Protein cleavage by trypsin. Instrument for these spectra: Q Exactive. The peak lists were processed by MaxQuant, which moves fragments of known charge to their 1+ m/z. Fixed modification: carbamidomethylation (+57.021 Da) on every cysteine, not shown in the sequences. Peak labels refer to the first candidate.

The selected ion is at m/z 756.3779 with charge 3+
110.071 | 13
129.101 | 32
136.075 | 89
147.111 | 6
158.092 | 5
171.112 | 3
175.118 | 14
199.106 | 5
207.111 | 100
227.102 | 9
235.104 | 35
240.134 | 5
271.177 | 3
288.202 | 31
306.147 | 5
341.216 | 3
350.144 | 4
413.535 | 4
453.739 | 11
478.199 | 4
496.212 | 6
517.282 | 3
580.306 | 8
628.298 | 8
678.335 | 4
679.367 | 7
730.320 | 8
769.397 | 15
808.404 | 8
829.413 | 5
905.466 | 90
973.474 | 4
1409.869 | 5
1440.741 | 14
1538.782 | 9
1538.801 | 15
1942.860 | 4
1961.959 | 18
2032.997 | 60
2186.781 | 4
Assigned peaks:
175.118	y1 +R
288.202	y2 +L
580.306	y4 +YE
679.367	y5 +V
808.404	y6 +E
905.466	y7 +P
517.282	y8++ +K
1440.741	y12
769.397	y13++ +P
1961.959	y17
2032.997	y18 +A
678.335	y18+++
235.104	b2 +AY
306.147	b3 +A
730.320	b7
158.092	y1-NH3
271.177	y2-NH3
829.413	y14-NH3++
207.111	a2
199.106	int(PE-CO)
227.102	int(PE)
110.071	immonium H
136.075	immonium Y
Best match: AYAGTEHPHAAQKPEVYELR
How sure: high, 99%
Molecular formula: C101H151N29O31 | Theoretical neutral mass: 2266.1131 Da | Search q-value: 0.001 | Observed mass: 2266.112 Da